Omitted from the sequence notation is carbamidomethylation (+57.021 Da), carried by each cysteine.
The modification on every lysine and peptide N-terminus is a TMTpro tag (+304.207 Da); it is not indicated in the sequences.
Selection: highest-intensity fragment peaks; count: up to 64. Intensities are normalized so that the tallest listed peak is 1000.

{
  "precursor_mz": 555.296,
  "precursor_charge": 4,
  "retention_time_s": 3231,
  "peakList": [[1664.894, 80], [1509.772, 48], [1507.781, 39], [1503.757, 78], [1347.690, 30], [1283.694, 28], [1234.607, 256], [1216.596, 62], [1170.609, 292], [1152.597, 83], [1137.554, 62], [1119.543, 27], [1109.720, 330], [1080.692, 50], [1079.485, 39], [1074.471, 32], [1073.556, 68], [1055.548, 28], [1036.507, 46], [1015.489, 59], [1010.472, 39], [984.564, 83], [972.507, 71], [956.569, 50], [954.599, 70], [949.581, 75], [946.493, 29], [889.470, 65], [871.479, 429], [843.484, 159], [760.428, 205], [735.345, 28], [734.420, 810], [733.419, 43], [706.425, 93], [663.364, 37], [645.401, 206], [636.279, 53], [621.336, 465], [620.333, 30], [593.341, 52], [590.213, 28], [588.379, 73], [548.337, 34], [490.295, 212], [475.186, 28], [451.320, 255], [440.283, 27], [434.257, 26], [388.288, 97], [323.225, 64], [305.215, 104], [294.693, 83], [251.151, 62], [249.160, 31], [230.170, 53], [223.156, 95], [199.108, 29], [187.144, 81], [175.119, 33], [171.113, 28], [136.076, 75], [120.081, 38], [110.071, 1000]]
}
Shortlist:
#1 GQMLHIPTM(ox)EN(deam)GHK (99%)
Mods: oxidation on M9 and deamidation on N11
Bond coverage: 12 of 13
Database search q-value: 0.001
Order taken from the database: G1-Q2
Fragment ions:
451.32: y1
588.38: y2
294.69: y2^2+
645.40: y3
760.43: y4
889.47: y5
1036.51: y6
1137.55: y7
1234.61: y8
1347.69: y9
490.30: b2
621.34: b3
734.42: b4
871.48: b5
984.56: b6
972.51: y6-CH4SO
1073.56: y7-CH4SO
1119.54: y7-H2O
1170.61: y8-CH4SO
1216.60: y8-H2O
1283.69: y9-CH4SO
1509.77: b11-CH4SO
593.34: a3
706.43: a4
843.48: a5
956.57: a6
171.11: internal PT-CO
199.11: internal PT
223.16: internal LH-CO
251.15: internal LH
475.19: internal PTM(ox)E
590.21: internal PTM(ox)EN(deam)
110.07: imm. H
305.22: tag ion

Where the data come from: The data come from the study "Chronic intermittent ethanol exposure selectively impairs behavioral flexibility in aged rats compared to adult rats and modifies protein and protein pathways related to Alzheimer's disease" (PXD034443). Sample organism: Rattus norvegicus. Experimental condition: material: hippocampus; time: young adult (8 weeks old at start); tmt mix: ethanol gavage and water gavage rats; fraction: 3. The proteins underwent trypsin digestion. Tandem mass spectra were obtained on Q Exactive HF.